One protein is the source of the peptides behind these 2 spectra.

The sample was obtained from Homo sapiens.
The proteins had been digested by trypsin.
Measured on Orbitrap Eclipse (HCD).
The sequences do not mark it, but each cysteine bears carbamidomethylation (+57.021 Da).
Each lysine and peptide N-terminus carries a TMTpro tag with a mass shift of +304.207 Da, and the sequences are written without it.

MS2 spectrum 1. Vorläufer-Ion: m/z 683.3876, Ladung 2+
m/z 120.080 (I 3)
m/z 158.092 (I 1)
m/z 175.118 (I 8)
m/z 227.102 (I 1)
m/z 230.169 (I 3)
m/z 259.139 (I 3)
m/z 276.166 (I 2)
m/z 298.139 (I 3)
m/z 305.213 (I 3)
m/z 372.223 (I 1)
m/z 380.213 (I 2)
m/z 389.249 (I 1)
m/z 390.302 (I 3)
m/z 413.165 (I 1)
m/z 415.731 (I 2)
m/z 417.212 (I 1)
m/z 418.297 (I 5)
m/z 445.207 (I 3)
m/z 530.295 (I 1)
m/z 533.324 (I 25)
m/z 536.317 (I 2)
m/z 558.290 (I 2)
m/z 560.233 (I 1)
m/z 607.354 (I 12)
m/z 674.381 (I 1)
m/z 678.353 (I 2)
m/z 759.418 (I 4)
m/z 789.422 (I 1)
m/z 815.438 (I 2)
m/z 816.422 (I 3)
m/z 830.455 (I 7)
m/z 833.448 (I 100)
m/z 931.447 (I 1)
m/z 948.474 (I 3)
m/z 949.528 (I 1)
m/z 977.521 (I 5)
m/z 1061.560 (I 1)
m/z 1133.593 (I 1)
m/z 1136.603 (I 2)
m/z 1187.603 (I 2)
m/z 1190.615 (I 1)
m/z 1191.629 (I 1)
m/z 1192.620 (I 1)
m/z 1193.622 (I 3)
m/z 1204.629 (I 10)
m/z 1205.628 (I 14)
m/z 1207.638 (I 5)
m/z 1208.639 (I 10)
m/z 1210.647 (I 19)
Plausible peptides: {"IDPEAFITR": "confident, 99%"}
Explained peaks:
immonium F: 120.080
y1-NH3+: 158.092
y1+: 175.118
internal-PE: 227.102
y2-NH3+: 259.139
y2+: 276.166
internal-PEA: 298.139
cleaved tag: 305.213
y3-NH3+: 372.223
y3+: 389.249
a1+: 390.302
internal-DPEA: 413.165
b1+: 418.297
internal-PEAF: 445.207
b2+: 533.324
y4+: 536.317
internal-PEAFI: 558.290
y5+: 607.354
precursor-H2O++: 674.381
b4+: 759.418
y7-H2O+: 815.438
y7-NH3+: 816.422
b5+: 830.455
y7+: 833.448
y8-NH3+: 931.447
y8+: 948.474
a6+: 949.528
b6+: 977.521

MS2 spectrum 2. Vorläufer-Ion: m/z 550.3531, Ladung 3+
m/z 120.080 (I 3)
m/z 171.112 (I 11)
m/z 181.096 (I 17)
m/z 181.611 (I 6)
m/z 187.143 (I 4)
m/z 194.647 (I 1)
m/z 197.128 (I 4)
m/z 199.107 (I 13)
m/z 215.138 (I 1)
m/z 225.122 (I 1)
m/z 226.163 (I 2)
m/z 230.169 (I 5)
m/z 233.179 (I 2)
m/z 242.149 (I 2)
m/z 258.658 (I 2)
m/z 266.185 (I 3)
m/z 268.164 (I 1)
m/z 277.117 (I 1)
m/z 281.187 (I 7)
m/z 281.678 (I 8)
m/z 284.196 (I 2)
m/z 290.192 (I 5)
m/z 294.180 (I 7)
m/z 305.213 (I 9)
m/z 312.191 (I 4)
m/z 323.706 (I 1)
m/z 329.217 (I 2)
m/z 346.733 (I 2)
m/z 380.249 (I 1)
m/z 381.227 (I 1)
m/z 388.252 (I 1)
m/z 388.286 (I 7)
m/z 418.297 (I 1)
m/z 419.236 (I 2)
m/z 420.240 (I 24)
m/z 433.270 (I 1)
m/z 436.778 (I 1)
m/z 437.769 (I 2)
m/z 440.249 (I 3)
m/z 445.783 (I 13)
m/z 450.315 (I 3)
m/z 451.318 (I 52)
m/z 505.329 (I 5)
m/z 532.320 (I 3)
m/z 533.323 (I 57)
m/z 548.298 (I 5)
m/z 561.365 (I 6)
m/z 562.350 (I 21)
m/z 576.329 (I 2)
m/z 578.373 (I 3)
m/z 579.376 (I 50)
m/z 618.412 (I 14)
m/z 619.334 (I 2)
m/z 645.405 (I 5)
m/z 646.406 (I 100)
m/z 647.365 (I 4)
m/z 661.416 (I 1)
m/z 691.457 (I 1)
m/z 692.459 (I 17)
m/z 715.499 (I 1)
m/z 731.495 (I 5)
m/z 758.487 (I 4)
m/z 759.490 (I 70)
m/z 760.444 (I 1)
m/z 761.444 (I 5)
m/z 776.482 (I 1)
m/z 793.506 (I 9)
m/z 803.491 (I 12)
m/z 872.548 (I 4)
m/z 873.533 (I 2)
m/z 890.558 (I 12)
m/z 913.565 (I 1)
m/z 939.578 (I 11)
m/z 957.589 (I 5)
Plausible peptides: {"DLILPTIQK": "confident, 99%"}
Explained peaks:
internal-PT-CO: 171.112
internal-PT-H2O: 181.096
internal-TI-CO: 187.143
internal-TI-H2O: 197.128
internal-PT: 199.107
internal-TI: 215.138
y1++: 226.163
internal-IQ: 242.149
y2-NH3++: 281.678
y2++: 290.192
internal-LPT-H2O: 294.180
cleaved tag: 305.213
internal-LPT: 312.191
y3++: 346.733
y4-H2O++: 388.252
b1+: 420.240
y5-H2O++: 436.778
internal-PTIQ: 440.249
y5++: 445.783
y1+: 451.318
a2+: 505.329
b2+: 533.323
y2-H2O+: 561.365
y2-NH3+: 562.350
y2+: 579.376
a3+: 618.412
b3+: 646.406
y3+: 692.459
a4+: 731.495
b4+: 759.490
y4-NH3+: 776.482
y4+: 793.506
y5-H2O+: 872.548
y5-NH3+: 873.533
y5+: 890.558
b6-H2O+: 939.578
b6+: 957.589

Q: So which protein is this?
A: Stalled ribosome sensor GCN1 (GCN1, Q92616).